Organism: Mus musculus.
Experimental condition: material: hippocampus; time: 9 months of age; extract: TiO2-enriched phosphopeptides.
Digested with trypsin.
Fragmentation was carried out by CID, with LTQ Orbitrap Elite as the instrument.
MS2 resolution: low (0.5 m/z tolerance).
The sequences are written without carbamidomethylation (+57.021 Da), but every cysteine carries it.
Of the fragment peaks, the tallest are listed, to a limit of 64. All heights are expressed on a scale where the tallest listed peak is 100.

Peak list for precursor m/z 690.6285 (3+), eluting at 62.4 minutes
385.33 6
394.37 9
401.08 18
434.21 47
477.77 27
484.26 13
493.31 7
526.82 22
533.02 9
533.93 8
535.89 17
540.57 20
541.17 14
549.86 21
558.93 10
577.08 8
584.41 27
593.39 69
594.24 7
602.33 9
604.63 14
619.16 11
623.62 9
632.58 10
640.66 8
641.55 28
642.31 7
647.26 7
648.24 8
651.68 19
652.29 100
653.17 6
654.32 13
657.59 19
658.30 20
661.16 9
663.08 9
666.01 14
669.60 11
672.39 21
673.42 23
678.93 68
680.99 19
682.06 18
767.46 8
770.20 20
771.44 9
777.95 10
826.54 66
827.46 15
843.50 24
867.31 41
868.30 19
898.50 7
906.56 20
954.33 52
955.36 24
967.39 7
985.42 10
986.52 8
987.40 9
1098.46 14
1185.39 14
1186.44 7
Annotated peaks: 593.39 b_10-H2O^2, 826.54 y_14^2, 954.33 y_8, 434.21 y_7^2, 867.31 y_7, 477.77 y_8^2, 955.36 y_8+i, 673.42 y_5, 672.39 b_5 or y_6-H3PO4, 549.86 b_9-H2O^2, 770.20 y_6, 658.30 precursor-H3PO4^3, 906.56 y_15^2, 651.68 y_11^2, 868.30 y_7+i, 401.08 b_3-H2O, 541.17 y_4-NH3, 654.32 b_5-H2O, 777.95 y_13^2, 558.93 b_9^2, 602.33 b_10^2 or y_11-H3PO4^2, 493.31 b_8-H2O^2
Candidate: EECPRPM(ox)SISPPDFS(ph)PK
Reliability: 0.99
Next best: none found
Modified residues: oxidation on M7 and phosphorylation on S15 | Explained intensity: 47% | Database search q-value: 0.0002 | Measured neutral mass: 2068.864 Da | Residues the ladder does not order: R5-P6, M7-I9, D13-K17